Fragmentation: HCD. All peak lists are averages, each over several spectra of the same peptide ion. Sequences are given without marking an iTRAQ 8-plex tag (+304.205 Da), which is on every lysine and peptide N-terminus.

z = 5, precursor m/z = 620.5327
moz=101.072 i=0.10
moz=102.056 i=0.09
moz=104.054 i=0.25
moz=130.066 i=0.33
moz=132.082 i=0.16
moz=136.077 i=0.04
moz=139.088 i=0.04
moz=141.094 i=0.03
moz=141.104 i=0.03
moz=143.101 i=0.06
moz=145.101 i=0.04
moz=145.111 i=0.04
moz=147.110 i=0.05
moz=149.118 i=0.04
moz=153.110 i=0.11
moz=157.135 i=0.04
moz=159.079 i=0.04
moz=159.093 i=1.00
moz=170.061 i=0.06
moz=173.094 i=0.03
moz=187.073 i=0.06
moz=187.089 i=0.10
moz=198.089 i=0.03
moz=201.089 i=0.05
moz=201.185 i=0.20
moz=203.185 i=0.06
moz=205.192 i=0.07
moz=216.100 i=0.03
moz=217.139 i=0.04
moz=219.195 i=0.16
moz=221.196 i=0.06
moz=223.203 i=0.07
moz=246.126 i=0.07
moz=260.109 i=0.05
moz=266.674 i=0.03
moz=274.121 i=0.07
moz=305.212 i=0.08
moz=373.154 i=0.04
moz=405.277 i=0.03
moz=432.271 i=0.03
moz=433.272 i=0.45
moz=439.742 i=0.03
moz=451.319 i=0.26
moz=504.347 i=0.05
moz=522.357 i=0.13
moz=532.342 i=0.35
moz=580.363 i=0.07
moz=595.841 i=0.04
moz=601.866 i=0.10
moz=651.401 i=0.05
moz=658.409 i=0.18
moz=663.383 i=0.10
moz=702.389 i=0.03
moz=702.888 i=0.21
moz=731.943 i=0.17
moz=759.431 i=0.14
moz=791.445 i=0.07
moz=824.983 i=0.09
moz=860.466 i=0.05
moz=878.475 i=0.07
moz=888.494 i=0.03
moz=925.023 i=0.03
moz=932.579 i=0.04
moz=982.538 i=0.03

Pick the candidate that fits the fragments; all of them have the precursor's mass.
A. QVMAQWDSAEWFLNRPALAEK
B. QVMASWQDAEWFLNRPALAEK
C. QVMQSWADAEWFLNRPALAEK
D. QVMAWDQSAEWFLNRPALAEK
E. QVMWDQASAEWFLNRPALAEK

C

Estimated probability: 99%
Assignments: immonium Q 101.072, immonium E 102.056, immonium M 104.054, int(AD-CO) 159.079, immonium W 159.093, int(AE-CO) 173.094, int(AD) 187.073, int(QS-H2O) 198.089, int(AE) 201.089, int(QS) 216.100, int(SW-CO) 246.126, int(MQ) 260.109, int(SW) 274.121, cleaved tag 305.212, int(WAD) 373.154, a1 405.277, b1 433.272, y1 451.319, a2 504.347, b2 532.342, y2 580.363, y8^2 601.866, y3 651.401, y9^2 658.409, b3 663.383, y10^2 731.943, b4 791.445, y11^2 824.983, b5-H2O 860.466, b5 878.475, y13^2 925.023, y6 932.579, y14^2 982.538